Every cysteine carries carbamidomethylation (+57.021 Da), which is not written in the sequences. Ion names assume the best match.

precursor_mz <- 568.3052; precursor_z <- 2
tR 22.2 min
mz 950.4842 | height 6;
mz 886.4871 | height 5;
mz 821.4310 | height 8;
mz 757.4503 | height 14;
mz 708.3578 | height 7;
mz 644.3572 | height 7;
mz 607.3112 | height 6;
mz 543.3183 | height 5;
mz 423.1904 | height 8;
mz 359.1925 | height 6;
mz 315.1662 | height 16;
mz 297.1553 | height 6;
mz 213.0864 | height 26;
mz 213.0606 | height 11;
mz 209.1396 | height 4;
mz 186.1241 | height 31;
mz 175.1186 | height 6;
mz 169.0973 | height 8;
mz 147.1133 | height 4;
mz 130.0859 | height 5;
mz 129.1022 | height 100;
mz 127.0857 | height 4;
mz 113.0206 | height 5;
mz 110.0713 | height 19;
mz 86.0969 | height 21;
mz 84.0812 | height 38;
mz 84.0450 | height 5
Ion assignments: {"y1": 147.1133, "y3": 423.1904, "y5": 607.3112, "y6": 708.3578, "y8": 950.4842, "b2": 186.1241, "b3": 315.1662, "y1-H2O": 129.1022, "y1-NH3": 130.0859, "y3-CH4SO": 359.1925, "y6-CH4SO": 644.3572, "y8-CH4SO": 886.4871, "b2-NH3": 169.0973, "b3-H2O": 297.1553, "imm. E-H2O": 84.0450, "imm. K-NH3": 84.0812, "imm. L/I": 86.0969}
Sequence: GKELTAIM(+15.99)EK (very strong, 99%)
Molecular formula: C48H86N12O17S
Precursor mass error: +0.3 ppm
Share of listed intensity explained: 73%
Bonds covered: 6 of 9
Protein's organism: Dreissena polymorpha
Precursor neutral mass: 1134.596 Da

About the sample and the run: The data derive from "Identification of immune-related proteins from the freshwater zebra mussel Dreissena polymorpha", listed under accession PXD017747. Material from Dreissena polymorpha was analysed. The peptides result from digestion with trypsin. The instrument was Q Exactive HF.